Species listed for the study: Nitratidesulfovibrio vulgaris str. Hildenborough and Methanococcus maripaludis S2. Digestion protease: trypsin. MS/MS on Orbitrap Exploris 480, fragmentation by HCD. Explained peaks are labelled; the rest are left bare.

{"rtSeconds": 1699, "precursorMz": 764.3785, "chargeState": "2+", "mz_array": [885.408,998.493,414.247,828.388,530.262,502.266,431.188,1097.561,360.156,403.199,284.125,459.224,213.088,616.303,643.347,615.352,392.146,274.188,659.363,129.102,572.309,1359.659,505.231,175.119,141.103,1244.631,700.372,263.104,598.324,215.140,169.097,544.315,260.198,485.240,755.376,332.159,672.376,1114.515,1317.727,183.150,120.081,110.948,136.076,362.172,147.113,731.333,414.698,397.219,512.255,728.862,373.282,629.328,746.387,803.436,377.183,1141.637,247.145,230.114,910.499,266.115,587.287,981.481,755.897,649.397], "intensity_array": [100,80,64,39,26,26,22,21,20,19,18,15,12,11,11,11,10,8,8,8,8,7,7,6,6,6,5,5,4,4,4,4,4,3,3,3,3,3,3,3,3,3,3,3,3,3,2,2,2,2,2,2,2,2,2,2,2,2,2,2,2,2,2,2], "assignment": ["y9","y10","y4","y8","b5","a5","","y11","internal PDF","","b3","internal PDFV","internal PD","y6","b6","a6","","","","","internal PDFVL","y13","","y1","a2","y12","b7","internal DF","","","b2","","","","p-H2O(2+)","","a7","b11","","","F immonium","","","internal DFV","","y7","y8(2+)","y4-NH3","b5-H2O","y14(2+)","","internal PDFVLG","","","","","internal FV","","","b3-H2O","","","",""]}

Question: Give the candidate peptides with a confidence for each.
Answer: APDFVLGPDSDPAAR - very high

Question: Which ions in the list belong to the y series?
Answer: y1, y4, y6, y7, y8, y9, y10, y11, y12, y13 and y14.

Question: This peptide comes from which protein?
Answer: F420-non-reducing hydrogenase subunit alpha (vhuA, Q6LWL5, Methanococcus maripaludis), residues 113 to 127.

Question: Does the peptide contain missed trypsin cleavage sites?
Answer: No site was missed.

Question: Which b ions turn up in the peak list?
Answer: b2, b3, b5, b6, b7 and b11.